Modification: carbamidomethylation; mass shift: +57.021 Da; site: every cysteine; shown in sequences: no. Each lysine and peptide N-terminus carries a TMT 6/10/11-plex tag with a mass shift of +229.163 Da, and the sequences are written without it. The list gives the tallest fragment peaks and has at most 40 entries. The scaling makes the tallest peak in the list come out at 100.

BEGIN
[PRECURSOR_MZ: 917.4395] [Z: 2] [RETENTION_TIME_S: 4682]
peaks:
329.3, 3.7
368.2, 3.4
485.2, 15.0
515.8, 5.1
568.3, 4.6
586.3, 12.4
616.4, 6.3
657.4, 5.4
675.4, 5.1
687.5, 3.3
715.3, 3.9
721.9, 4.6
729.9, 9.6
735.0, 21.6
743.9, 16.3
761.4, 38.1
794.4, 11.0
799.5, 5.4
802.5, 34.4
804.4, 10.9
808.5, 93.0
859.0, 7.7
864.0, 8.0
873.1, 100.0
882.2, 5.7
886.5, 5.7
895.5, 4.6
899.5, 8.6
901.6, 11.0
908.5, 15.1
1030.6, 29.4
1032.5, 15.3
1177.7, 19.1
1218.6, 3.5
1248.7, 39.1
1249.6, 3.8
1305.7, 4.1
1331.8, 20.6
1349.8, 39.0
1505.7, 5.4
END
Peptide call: VTGEADVEFATHEEA
Confidence: almost certain
Alternatives: none found
PTMs: only the fixed ones | Theoretical neutral mass: 1832.8631 Da | Error: +0.7 ppm | Explained intensity: 82% | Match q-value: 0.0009 | Protein match: Heterogeneous nuclear ribonucleoprotein F (HNRNPF, P52597) | Organism: Homo sapiens | Precursor neutral mass: 1832.864 Da | Order not shown by the fragments: T2-E4
Explained peaks: 485.2 [y4], 586.3 [y5], 657.4 [y6], 804.4 [y7], 1032.5 [y9], 1218.6 [y11], 1505.7 [y14], 329.3 [b1], 616.4 [b4], 687.5 [b5], 802.5 [b6], 901.6 [b7], 1030.6 [b8], 1177.7 [b9], 1248.7 [b10], 1349.8 [b11], 743.9 [b12++], 808.5 [b13++], 873.1 [b14++], 568.3 [y5-H2O], 1331.8 [b11-H2O], 735.0 [b12-H2O++], 799.5 [b13-H2O++], 864.0 [b14-H2O++], 908.5 [precursor-H2O++], 1249.6 [b10 isotope]

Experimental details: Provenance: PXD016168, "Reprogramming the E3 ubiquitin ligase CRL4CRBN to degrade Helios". The analysed material came from Homo sapiens. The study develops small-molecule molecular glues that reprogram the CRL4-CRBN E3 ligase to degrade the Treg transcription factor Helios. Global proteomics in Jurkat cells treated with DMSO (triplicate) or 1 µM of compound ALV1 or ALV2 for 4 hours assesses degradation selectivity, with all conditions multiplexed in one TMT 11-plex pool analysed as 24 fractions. Sample details: run type: fraction series; strain: Jurkat; material: cells; health: T-cell acute lymphoblastic leukemia cell line; time: 4 hours; tmt channels: vehicle (DMSO) x3, ALV1 1 µM, ALV2 1 µM; fraction: 21. Enzyme: trypsin. Instrument: Orbitrap Fusion Lumos (fragmentation by CID). Expect fragment mass errors of up to 0.5 m/z.